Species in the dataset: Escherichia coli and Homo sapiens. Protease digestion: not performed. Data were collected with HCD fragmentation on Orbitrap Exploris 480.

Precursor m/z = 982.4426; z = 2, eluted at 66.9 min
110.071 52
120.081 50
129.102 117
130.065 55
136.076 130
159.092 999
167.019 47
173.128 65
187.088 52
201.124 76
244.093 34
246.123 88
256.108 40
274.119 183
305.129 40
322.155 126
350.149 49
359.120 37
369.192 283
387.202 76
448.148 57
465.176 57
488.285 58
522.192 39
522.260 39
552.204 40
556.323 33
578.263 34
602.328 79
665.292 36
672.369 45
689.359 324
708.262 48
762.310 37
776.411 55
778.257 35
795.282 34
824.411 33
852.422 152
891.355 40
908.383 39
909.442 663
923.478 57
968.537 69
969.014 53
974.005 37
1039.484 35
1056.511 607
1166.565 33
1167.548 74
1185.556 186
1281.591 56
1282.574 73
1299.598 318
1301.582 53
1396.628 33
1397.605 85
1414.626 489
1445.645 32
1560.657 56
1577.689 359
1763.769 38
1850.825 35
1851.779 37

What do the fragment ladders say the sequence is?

The precursor sits at m/z 982.4426 with charge 2+, so the neutral mass is 1962.871 Da.

y series, read from the C-terminus, starting from water plus a proton (19.018):
y(n) 488.285: +469.267 = unidentified residues
y(n) 602.328: +114.043 = N
y(n) 689.359: +87.031 = S
y(n) 852.422: +163.063 = Y
y(n) 909.442: +57.020 = G
y(n) 1056.511: +147.069 = F
y(n) 1185.556: +129.045 = E
y(n) 1299.598: +114.042 = N
y(n) 1414.626: +115.028 = D
y(n) 1577.689: +163.063 = Y
y(n) 1763.769: +186.080 = W
Gap between the last y ion and the whole peptide (MH+): 200.11 = a gap that may be L/I + S, or T + V (this step gives no order)

b ions in order from the N-terminus, measured from a proton (1.007):
b2 201.124: +200.117 = a gap that may be L/I + S, or T + V (this step gives no order)
b3 387.202: +186.078 = W
b5 665.292: +278.090 = a gap that may be D + Y, or F + M, or M + M(+15.99) (this step gives no order)
b7 908.383: +243.091 = a gap that may be D + Q, or E + N, or G + W (this step gives no order)

Reading, N- to C-terminus: [200.117 Da]WYDNEFGYSN[469.267 Da] (unresolved stretches are given as masses).

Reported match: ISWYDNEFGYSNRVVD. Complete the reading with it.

- IS: calculated 200.116, observed 200.117
- RVVD: calculated 469.265, observed 469.267
Whole peptide: calculated 1962.875 Da, measured 1962.871.

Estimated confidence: 99%
Fragment ions: y4+ 488.285, y5+ 602.328, y6+ 689.359, y7+ 852.422, y8+ 909.442, y9+ 1056.511, y10+ 1185.556, y11+ 1299.598, y12+ 1414.626, y13+ 1577.689, y14+ 1763.769, b2+ 201.124, b3+ 387.202, b5+ 665.292, b7+ 908.383, y9-NH3+ 1039.484, y10-H2O+ 1167.548, y11-H2O+ 1281.591, y11-NH3+ 1282.574, y12-NH3+ 1397.605, y13-NH3+ 1560.657, b3-H2O+ 369.192, b6-NH3+ 762.310, b7-NH3+ 891.355, a2+ 173.128, int(NE) 244.093, int(SW-CO) 246.123, int(SW-H2O) 256.108, int(SW) 274.119, int(WY-CO) 322.155, int(WY) 350.149, int(DNE) 359.120, int(WYD) 465.176, imm. F 120.081, imm. Y 136.076, imm. W 159.092